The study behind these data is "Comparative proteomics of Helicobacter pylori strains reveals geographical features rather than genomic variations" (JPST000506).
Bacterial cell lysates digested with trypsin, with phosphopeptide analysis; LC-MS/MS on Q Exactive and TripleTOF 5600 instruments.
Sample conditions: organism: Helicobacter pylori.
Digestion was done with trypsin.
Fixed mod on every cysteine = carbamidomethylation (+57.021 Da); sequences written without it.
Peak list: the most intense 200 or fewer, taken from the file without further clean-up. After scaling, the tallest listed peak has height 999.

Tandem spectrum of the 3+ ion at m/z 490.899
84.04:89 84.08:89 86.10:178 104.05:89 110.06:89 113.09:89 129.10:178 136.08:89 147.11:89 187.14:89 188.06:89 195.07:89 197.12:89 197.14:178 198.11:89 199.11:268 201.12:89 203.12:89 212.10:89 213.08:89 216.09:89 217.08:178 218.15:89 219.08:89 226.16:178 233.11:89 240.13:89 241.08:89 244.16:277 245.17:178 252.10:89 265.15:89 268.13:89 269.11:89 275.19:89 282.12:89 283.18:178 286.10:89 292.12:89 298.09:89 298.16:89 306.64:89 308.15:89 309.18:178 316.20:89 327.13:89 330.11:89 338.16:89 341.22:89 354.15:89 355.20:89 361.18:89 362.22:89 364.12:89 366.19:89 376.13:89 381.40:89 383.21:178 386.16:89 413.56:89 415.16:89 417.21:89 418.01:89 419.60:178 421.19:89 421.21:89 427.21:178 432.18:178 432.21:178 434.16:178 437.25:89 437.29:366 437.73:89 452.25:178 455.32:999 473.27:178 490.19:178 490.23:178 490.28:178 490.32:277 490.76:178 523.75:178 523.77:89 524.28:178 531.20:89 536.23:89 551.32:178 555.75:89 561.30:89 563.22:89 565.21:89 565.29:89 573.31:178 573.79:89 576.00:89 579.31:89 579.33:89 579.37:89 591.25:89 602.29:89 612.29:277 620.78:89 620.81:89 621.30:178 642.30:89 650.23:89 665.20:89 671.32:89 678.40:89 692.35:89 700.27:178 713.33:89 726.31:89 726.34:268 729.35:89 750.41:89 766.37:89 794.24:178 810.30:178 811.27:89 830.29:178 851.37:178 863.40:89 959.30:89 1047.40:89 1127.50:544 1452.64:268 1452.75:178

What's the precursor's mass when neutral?
That works out to 1469.675 Da: (m/z − 1.00728) × 3.

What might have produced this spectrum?
ETITYHNPCHAK (prob. 99%)

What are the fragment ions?
147.11 y1+, 218.15 y2+, 355.20 y3+, 612.29 y5+, 306.64 y5++, 726.34 y6+, 863.40 y7+, 432.21 y7++, 1127.50 y9+, 620.78 y10++, 671.32 y11++, 129.10 y1-H2O+, 201.12 y2-NH3+, 555.75 y9-NH3++, 213.08 b2-H2O+, 427.21 b4-H2O+, 421.19 b7-H2O++, 316.20 a3+, 84.04 imm(E-H2O), 84.08 imm(K-NH3), 86.10 imm(L/I), 136.08 imm(Y)

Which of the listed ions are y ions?
y1, y2, y3, y5, y6, y7, y9, y10 and y11.

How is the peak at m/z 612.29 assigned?
m/z 612.29 is assigned as y5+, that is, the last 5 residues (PCHAK), charge 1+.

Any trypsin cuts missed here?
Count: 0.